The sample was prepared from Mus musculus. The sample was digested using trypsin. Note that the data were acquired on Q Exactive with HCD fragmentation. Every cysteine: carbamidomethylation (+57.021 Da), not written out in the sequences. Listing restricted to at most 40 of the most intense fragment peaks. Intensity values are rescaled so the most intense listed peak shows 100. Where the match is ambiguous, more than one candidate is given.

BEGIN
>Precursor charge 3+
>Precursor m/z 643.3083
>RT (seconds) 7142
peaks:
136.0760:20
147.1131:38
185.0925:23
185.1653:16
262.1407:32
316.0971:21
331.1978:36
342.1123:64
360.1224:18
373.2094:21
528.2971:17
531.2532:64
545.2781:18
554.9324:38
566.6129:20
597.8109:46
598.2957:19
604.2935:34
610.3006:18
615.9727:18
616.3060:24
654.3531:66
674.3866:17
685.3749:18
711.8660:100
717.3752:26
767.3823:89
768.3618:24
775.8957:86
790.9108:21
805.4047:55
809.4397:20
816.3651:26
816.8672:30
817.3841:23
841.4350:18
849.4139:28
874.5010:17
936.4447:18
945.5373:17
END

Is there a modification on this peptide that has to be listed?
Yes, list oxidation on M3.

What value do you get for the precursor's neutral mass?
It is 1926.903 Da, since (m/z − 1.00728) × 3 gives that value.

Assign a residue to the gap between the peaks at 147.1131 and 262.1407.
The gap is 115.0276, which matches aspartate (D), residue mass 115.0269.

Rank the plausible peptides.
* ETM(ox)QDLNDRLASYLDK	almost certain, 99%

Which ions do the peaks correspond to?
147.1131	y1
262.1407	y2
809.4397	y7
597.8109	y10^2+
654.3531	y11^2+
711.8660	y12^2+
775.8957	y13^2+
849.4139	y14^2+
566.6129	y14^3+
767.3823	y13-NH3^2+
360.1224	b3-H2O
136.0760	imm. Y